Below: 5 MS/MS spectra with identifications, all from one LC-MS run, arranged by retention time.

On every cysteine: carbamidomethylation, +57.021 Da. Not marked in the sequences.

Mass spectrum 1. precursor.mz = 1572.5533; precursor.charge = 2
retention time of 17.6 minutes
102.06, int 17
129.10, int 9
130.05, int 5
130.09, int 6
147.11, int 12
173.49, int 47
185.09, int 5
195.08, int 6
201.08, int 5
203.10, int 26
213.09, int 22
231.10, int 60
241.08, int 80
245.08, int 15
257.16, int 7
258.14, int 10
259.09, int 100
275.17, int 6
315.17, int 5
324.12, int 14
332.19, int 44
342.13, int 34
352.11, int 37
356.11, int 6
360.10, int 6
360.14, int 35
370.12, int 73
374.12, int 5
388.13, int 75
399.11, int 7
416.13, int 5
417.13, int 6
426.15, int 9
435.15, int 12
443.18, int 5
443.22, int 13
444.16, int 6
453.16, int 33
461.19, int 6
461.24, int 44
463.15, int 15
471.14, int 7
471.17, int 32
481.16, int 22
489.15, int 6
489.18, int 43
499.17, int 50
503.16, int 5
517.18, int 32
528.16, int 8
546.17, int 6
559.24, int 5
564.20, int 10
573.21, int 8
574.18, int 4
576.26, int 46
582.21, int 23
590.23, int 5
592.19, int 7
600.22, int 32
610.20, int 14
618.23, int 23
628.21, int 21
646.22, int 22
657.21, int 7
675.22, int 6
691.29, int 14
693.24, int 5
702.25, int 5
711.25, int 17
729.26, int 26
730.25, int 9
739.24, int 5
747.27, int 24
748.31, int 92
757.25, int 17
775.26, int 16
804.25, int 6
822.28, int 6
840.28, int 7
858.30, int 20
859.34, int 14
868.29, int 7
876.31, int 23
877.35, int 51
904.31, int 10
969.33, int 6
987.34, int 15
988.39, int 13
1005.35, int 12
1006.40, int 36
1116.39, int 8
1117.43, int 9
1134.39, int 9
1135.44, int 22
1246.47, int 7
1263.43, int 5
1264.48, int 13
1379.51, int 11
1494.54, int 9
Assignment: TEEEEEEEEEEEEDDEEEEGDDEGQK
Estimated confidence: firm, 99%
Fragment ions:
102.06,E immonium
129.10,y1-H2O
130.09,y1-NH3
147.11,y1
203.10,a2
213.09,b2-H2O
231.10,b2
241.08,internal EE-H2O
245.08,internal ED
257.16,y2-H2O
258.14,y2-NH3
259.09,internal EE
275.17,y2
315.17,y3-NH3
332.19,y3
342.13,b3-H2O
356.11,internal EED-H2O
360.10,internal EDD
360.14,b3
370.12,internal EEE-H2O
374.12,internal EED
388.13,internal EEE
417.13,internal EGDD
443.22,y4-H2O
461.19,a4
461.24,y4
471.17,b4-H2O
489.15,internal EEDD
489.18,b4
503.16,internal EEED
517.18,internal EEEE
559.24,y5-NH3
576.26,y5
600.22,b5-H2O
691.29,y6
729.26,b6-H2O
747.27,b6
748.31,y7
858.30,b7-H2O
859.34,y8-H2O
876.31,b7
877.35,y8
987.34,b8-H2O
988.39,y9-H2O
1005.35,b8
1006.40,y9
1116.39,b9-H2O
1117.43,y10-H2O
1134.39,b9
1135.44,y10
1246.47,y11-H2O
1263.43,b10
1264.48,y11
1379.51,y12
1494.54,y13

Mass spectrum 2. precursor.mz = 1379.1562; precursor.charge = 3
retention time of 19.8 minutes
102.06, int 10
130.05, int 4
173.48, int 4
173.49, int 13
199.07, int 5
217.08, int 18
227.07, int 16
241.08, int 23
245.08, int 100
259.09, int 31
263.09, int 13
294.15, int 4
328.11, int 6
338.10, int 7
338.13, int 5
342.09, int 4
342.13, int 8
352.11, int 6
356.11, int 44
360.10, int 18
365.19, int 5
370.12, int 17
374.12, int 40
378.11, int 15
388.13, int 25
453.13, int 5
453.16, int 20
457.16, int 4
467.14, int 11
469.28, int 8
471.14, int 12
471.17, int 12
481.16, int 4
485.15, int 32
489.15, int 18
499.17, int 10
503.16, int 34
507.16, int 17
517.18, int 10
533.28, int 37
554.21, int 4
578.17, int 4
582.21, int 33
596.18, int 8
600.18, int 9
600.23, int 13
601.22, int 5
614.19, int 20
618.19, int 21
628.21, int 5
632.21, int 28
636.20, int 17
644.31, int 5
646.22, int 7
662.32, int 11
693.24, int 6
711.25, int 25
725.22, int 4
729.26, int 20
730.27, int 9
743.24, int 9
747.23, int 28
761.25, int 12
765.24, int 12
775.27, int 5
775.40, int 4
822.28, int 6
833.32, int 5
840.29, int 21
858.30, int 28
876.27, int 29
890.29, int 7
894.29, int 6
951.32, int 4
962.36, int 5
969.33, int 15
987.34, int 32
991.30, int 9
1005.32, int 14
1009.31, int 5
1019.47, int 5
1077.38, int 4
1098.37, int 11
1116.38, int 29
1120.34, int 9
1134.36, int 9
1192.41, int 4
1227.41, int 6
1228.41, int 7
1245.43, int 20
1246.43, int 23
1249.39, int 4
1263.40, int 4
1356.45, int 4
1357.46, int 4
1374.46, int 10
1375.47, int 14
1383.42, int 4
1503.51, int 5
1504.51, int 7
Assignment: KEDSDEEEDDDSEEDEEDDEDEDEDEDEIEPAAM(ox)K
Estimated confidence: good, 90%
Fragment ions:
102.06,E immonium
294.15,y2
365.19,y3
469.28,y5-CH4SO
533.28,y5
644.31,y6-H2O
662.32,y6
775.40,y7
833.32,b7
962.36,b8
1019.47,y9
1077.38,b9
1192.41,b10

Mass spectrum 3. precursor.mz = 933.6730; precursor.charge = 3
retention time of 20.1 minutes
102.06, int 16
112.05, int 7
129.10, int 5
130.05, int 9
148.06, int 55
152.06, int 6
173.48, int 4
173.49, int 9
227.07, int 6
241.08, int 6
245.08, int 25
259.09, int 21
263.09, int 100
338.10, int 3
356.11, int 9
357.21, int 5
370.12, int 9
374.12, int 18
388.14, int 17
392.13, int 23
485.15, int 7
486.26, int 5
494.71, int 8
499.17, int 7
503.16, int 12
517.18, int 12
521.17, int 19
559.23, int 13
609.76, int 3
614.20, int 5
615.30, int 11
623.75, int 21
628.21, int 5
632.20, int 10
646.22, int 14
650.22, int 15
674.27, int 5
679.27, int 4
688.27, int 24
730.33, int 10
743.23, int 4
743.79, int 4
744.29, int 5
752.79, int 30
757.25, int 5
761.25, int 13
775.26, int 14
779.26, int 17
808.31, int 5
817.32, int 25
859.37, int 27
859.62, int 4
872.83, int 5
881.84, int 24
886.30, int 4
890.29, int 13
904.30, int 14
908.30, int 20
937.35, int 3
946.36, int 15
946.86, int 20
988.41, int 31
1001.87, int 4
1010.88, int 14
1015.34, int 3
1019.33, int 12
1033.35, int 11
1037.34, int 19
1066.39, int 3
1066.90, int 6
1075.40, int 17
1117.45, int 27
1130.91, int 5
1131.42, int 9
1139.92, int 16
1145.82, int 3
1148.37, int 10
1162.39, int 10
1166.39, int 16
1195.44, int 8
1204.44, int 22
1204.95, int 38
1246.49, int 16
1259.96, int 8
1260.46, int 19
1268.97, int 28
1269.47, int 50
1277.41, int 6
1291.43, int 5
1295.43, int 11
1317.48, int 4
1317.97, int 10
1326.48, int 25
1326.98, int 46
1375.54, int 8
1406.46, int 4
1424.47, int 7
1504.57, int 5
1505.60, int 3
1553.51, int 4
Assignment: KVEEEDEEEEEEEEEEEEEEDE
Estimated confidence: firm, 99%
Fragment ions:
102.06,E immonium
130.05,y1-H2O
148.06,y1
241.08,internal EE-H2O
245.08,y2-H2O
259.09,internal EE
263.09,y2
357.21,b3
370.12,internal EEE-H2O
374.12,y3-H2O
388.14,internal EEE
392.13,y3
486.26,b4
494.71,b8 2+
503.16,y4-H2O
517.18,internal EEEE
521.17,y4
559.23,b9 2+
615.30,b5
623.75,b10 2+
632.20,y5-H2O
650.22,y5
679.27,b11-H2O 2+
688.27,b11 2+
730.33,b6
743.79,b12-H2O 2+
744.29,b12-H2O 2+ M+1
752.79,b12 2+
761.25,y6-H2O
779.26,y6
808.31,b13-H2O 2+
817.32,b13 2+
859.37,b7
872.83,b14-H2O 2+
881.84,b14 2+
890.29,y7-H2O
908.30,y7
937.35,b15-H2O 2+
946.36,b15 2+
946.86,b15 2+ M+1
988.41,b8
1001.87,b16-H2O 2+
1010.88,b16 2+
1019.33,y8-H2O
1037.34,y8
1066.39,b17-H2O 2+
1066.90,b17-H2O 2+ M+1
1075.40,b17 2+
1117.45,b9
1130.91,b18-H2O 2+
1131.42,b18-H2O 2+ M+1
1139.92,b18 2+
1148.37,y9-H2O
1166.39,y9
1195.44,b19-H2O 2+
1204.44,b19 2+
1204.95,b19 2+ M+1
1246.49,b10
1259.96,b20-H2O 2+
1260.46,b20-NH3 2+
1268.97,b20 2+
1269.47,b20 2+ M+1
1277.41,y10-H2O
1295.43,y10
1317.48,b21-H2O 2+
1317.97,b21-NH3 2+
1326.48,b21 2+
1326.98,b21 2+ M+1
1375.54,b11
1406.46,y11-H2O
1424.47,y11
1504.57,b12
1553.51,y12

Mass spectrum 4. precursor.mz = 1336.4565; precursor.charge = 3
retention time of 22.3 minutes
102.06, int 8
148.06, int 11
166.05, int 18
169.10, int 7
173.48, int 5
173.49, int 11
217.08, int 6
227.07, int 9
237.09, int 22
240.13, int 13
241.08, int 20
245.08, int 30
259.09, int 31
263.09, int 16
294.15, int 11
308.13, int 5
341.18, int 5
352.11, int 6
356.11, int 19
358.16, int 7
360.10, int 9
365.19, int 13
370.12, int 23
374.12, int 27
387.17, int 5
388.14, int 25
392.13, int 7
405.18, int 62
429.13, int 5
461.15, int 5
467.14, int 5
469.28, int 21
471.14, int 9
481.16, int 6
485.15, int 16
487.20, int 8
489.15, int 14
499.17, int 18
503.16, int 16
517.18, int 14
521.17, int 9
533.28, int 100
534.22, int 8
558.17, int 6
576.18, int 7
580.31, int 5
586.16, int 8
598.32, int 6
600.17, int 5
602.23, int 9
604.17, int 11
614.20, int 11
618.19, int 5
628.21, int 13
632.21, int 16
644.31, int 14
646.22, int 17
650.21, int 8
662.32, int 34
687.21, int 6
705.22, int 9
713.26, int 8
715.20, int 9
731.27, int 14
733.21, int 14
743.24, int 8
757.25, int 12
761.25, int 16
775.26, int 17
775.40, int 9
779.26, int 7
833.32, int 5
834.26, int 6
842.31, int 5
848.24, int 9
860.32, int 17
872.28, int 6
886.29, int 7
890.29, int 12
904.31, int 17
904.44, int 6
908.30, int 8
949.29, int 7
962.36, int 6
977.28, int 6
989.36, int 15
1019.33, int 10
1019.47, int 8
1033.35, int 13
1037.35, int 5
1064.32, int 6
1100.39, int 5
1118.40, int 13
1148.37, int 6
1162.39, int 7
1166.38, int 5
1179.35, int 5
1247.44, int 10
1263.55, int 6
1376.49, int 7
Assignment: EDSDEEEDDDSEEDEEDDEDEDEDEDEIEPAAM(ox)K
Estimated confidence: good, 90%
Fragment ions:
102.06,a1
217.08,a2
227.07,b2-H2O
240.13,internal PAA
245.08,b2
294.15,y2
356.11,internal DEE-H2O
358.16,internal DEI
360.10,internal EDD
365.19,y3
370.12,internal EEE-H2O
374.12,internal DEE
387.17,internal PAAM(ox)
388.14,internal EEE
429.13,b4-H2O
461.15,internal SDEE
469.28,y5-CH4SO
487.20,internal EDEI
489.15,internal EEDD
503.16,internal DEEE
533.28,y5
558.17,b5-H2O
576.18,b5
598.32,y6-CH4SO
644.31,y6-H2O
662.32,y6
687.21,b6-H2O
705.22,b6
775.40,y7
834.26,b7
904.44,y8
949.29,b8
1019.47,y9
1064.32,b9
1179.35,b10
1263.55,y11

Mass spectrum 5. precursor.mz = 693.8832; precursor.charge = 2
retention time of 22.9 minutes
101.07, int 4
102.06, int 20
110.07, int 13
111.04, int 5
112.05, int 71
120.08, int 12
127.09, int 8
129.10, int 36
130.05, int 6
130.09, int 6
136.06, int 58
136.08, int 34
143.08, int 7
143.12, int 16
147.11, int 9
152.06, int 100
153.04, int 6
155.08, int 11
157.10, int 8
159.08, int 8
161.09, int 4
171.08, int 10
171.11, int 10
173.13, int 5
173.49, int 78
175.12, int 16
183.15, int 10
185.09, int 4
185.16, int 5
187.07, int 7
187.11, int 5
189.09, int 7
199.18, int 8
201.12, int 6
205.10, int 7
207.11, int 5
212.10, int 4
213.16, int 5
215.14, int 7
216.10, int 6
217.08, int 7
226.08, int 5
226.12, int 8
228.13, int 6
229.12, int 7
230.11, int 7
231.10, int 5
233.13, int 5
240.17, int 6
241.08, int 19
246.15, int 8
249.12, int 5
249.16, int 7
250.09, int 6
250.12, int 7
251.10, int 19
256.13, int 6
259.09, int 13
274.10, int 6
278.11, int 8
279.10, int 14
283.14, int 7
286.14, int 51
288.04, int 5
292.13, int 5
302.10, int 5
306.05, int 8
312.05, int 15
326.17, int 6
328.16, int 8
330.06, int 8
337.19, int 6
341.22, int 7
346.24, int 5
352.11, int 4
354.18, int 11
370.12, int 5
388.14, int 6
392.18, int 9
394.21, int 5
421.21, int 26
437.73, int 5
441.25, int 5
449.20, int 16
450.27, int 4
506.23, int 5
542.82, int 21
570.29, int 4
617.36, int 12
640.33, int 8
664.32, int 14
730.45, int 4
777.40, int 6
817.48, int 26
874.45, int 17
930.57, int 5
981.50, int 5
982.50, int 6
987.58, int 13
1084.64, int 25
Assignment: STNPGISIGDVAKK
Estimated confidence: good, 90%
Fragment ions:
129.10,y1-H2O
130.09,y1-NH3
147.11,y1
161.09,a2
171.08,b2-H2O
189.09,b2
346.24,y3
542.82,y11 2+
570.29,b6
617.36,y6
730.45,y7
817.48,y8
930.57,y9
987.58,y10
1084.64,y11

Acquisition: In terms of species, the sample is from Homo sapiens. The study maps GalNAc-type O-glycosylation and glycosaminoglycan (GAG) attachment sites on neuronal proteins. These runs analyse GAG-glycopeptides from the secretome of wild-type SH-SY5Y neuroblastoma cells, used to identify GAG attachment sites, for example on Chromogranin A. Sample conditions: strain: SH-SY5Y; material: conditioned culture medium (secretome); genotype: wild type; medium: serum-free RPMI. Digestion protease: trypsin. The spectra come from Orbitrap Fusion, and fragmentation was by HCD.